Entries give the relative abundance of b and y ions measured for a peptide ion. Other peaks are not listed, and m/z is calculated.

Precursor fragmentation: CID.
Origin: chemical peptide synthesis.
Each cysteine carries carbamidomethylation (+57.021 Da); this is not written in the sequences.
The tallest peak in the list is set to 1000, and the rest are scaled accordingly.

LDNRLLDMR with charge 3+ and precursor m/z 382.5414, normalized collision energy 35
    459.253 : 1000 = y7^2+
    516.766 : 756 = y8^2+
    421.186 : 576 = y3
    306.159 : 461 = y2
    363.219 : 224 = b6^2+
    612.346 : 182 = b5
    229.118 : 154 = b2
    534.270 : 137 = y4
    499.262 : 59 = b4
    267.639 : 25 = y4^2+
    250.135 : 24 = b4^2+
    402.231 : 20 = y6^2+
    211.097 : 20 = y3^2+
    175.119 : 17 = y1
    486.253 : 15 = b8^2+
    324.181 : 14 = y5^2+
    647.354 : 9 = y5
    725.430 : 8 = b6
    840.457 : 2 = b7

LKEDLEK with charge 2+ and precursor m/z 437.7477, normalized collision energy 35
    633.309 : 1000 = y5
    381.206 : 309 = y6^2+
    389.239 : 164 = y3
    504.266 : 141 = y4
    242.186 : 138 = b2
    761.404 : 126 = y6
    486.256 : 125 = b4
    728.383 : 110 = b6
    371.229 : 84 = b3
    147.113 : 60 = y1
    599.340 : 35 = b5
    276.155 : 29 = y2
    300.174 : 13 = b5^2+
    317.158 : 12 = y5^2+

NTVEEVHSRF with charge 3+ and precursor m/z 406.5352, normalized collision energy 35
    501.754 : 1000 = y8^2+
    452.220 : 383 = y7^2+
    323.177 : 260 = y5^2+
    216.098 : 190 = b2
    552.278 : 75 = y9^2+
    387.698 : 53 = y6^2+
    315.166 : 44 = b3
    166.086 : 35 = y1
    273.643 : 26 = y4^2+
    444.209 : 24 = b4
    526.760 : 23 = b9^2+
    546.278 : 13 = y4
    409.219 : 11 = y3
    573.251 : 11 = b5
    645.347 : 4 = y5
    322.187 : 3 = y2
    774.389 : 2 = y6
    903.432 : 1 = y7
    405.193 : 1 = b7^2+
    205.113 : 1 = y3^2+

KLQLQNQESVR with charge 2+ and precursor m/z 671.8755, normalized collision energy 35
    973.506 : 1000 = y8
    860.422 : 895 = y7
    1101.565 : 769 = y9
    732.363 : 722 = y6
    1214.649 : 437 = y10
    361.219 : 374 = y3
    607.828 : 252 = y10^2+
    982.532 : 233 = b8
    490.262 : 198 = y4
    618.321 : 198 = y5
    483.329 : 172 = b4
    242.186 : 163 = b2
    1168.632 : 130 = b10
    611.388 : 106 = b5
    370.245 : 105 = b3
    551.286 : 85 = y9^2+
    853.489 : 56 = b7
    725.430 : 53 = b6
    1069.564 : 47 = b9
    274.187 : 47 = y2
    487.257 : 15 = y8^2+
    430.715 : 12 = y7^2+
    584.820 : 10 = b10^2+
    535.285 : 5 = b9^2+
    363.219 : 4 = b6^2+
    427.248 : 3 = b7^2+
    491.769 : 1 = b8^2+

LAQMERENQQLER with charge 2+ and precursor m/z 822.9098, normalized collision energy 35
    536.778 : 1000 = y8^2+
    1470.701 : 791 = b12
    787.406 : 595 = y6
    916.448 : 531 = y7
    858.414 : 281 = b7
    1100.515 : 277 = b9
    1228.574 : 255 = b10
    972.457 : 247 = b8
    1341.658 : 230 = b11
    729.371 : 191 = b6
    545.304 : 190 = y4
    673.363 : 144 = y5
    417.246 : 117 = y3
    730.849 : 116 = y11^2+
    614.791 : 116 = b10^2+
    1072.549 : 105 = y8
    666.820 : 102 = y10^2+
    313.187 : 82 = b3
    766.368 : 81 = y12^2+
    601.300 : 72 = y9^2+
    671.333 : 57 = b11^2+
    304.162 : 53 = y2
    550.761 : 50 = b9^2+
    573.270 : 41 = b5
    1201.592 : 39 = y9
    735.854 : 19 = b12^2+
    458.728 : 17 = y7^2+
    444.228 : 16 = b4
    365.189 : 11 = b6^2+
    1332.632 : 8 = y10
    394.206 : 1 = y6^2+

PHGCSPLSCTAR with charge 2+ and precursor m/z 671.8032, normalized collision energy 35
    1108.487 : 1000 = y10
    623.277 : 728 = y11^2+
    235.119 : 248 = b2
    804.403 : 201 = y7
    1051.466 : 149 = y9
    891.435 : 130 = y8
    539.203 : 90 = b5
    452.171 : 77 = b4
    636.256 : 75 = b6
    507.234 : 70 = y4
    526.237 : 66 = y9^2+
    594.266 : 62 = y5
    549.229 : 52 = b10^2+
    996.403 : 48 = b9
    749.340 : 42 = b7
    836.372 : 41 = b8
    347.204 : 40 = y3
    584.747 : 36 = b11^2+
    1097.450 : 31 = b10
    1168.487 : 30 = b11
    707.350 : 21 = y6
    292.140 : 19 = b3
    446.221 : 16 = y8^2+
    246.156 : 15 = y2
    418.690 : 14 = b8^2+
    1245.546 : 12 = y11
    318.632 : 12 = b6^2+
    354.179 : 9 = y6^2+
    375.174 : 3 = b7^2+

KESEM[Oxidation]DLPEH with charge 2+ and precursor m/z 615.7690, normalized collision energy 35
    849.366 : 1000 = b7
    382.172 : 930 = y3
    736.282 : 889 = b6
    1075.461 : 870 = b9
    495.256 : 843 = y4
    1102.436 : 338 = y9
    973.393 : 270 = y8
    757.319 : 174 = y6
    474.219 : 103 = b4
    285.119 : 90 = y2
    946.419 : 73 = b8
    258.145 : 64 = b2
    538.234 : 45 = b9^2+
    886.361 : 40 = y7
    610.283 : 29 = y5
    621.255 : 28 = b5
    345.177 : 26 = b3
    425.187 : 26 = b7^2+
    487.200 : 22 = y8^2+
    379.163 : 9 = y6^2+
    311.131 : 3 = b5^2+

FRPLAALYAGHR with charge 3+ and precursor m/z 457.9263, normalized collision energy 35
    440.236 : 1000 = y4
    603.300 : 820 = y5
    369.199 : 728 = y3
    656.388 : 655 = b6
    769.472 : 641 = b7
    302.154 : 424 = y5^2+
    385.240 : 378 = b7^2+
    466.771 : 221 = b8^2+
    328.698 : 191 = b6^2+
    358.696 : 173 = y6^2+
    502.290 : 159 = b9^2+
    585.351 : 149 = b5
    599.330 : 91 = b11^2+
    220.622 : 88 = y4^2+
    312.178 : 75 = y2
    932.535 : 69 = b8
    716.384 : 66 = y6
    394.214 : 55 = y7^2+
    175.119 : 52 = y1
    293.179 : 48 = b5^2+
    534.801 : 47 = y10^2+
    514.314 : 27 = b4
    304.177 : 26 = b2
    156.593 : 26 = y2^2+
    530.801 : 24 = b10^2+
    185.103 : 24 = y3^2+
    429.733 : 19 = y8^2+
    401.230 : 17 = b3
    787.421 : 13 = y7
    1003.572 : 9 = b9
    612.852 : 7 = y11^2+
    486.275 : 6 = y9^2+
    1060.594 : 5 = b10
    201.118 : 2 = b3^2+
    858.458 : 2 = y8
    257.660 : 2 = b4^2+

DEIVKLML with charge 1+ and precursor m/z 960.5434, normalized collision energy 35
    829.449 : 1000 = b7
    698.408 : 600 = b6
    457.229 : 164 = b4
    585.324 : 137 = b5
    358.161 : 124 = b3
    716.474 : 121 = y6
    845.516 : 96 = y7
    504.321 : 84 = y4
    603.390 : 72 = y5
    376.226 : 3 = y3

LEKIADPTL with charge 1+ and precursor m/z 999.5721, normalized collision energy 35
    670.377 : 1000 = b6
    484.313 : 151 = b4
    555.350 : 107 = b5
    868.477 : 107 = b8
    757.445 : 92 = y7
    371.229 : 35 = b3
    629.350 : 25 = y6
    886.488 : 24 = y8
    330.202 : 13 = y3
    767.430 : 12 = b7
    445.229 : 10 = y4
    516.266 : 2 = y5